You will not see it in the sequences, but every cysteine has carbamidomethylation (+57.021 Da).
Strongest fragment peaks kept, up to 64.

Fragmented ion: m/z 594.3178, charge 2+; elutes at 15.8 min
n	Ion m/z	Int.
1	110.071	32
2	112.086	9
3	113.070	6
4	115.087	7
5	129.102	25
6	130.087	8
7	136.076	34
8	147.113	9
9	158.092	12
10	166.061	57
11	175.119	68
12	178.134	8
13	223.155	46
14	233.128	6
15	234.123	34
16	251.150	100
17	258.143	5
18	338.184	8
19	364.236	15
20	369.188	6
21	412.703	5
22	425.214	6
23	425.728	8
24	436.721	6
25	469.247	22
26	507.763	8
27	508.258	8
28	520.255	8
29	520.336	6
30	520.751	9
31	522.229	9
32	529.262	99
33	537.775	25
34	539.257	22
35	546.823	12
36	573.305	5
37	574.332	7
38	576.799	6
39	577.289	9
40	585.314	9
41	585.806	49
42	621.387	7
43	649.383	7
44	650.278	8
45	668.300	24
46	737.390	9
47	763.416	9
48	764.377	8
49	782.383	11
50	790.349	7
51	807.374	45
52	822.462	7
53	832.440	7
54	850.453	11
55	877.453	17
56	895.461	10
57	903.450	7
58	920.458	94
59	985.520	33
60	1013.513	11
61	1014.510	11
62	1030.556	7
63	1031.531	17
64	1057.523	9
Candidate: IHIRENSYR [confident]
Modifications: none; Monoisotopic mass: 1186.6207 Da; Precursor mass error: +0.3 ppm; Residues whose order the peaks leave open: none
Ion assignments: 251.15 is b2, 529.26 is y8-NH3²⁺, 920.46 is y7-NH3, 175.12 is y1, 585.81 is parent-NH3²⁺, 223.16 is a2, 807.37 is y6-NH3, 136.08 is Y immonium, 985.52 is a8, 110.07 is H immonium, 537.78 is y8²⁺, 668.30 is y5, 469.25 is y7²⁺, 539.26 is y4, 364.24 is b3, 158.09 is y1-NH3, 1014.51 is b8 M+1, 850.45 is b7, 1013.51 is b8, 1057.52 is y8-NH3, 763.42 is b6, 112.09 is R-NH3 immonium, 585.31 is parent-H2O²⁺, 522.23 is y4-NH3, 338.18 is y2, 425.73 is b7²⁺, 832.44 is b7-H2O, 621.39 is a5, 822.46 is a7, 649.38 is b5, 520.34 is b4, 425.21 is y3, 412.70 is y6²⁺

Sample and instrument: Sample details: run type: standard. Fragmentation | HCD. Origin: chemical peptide synthesis.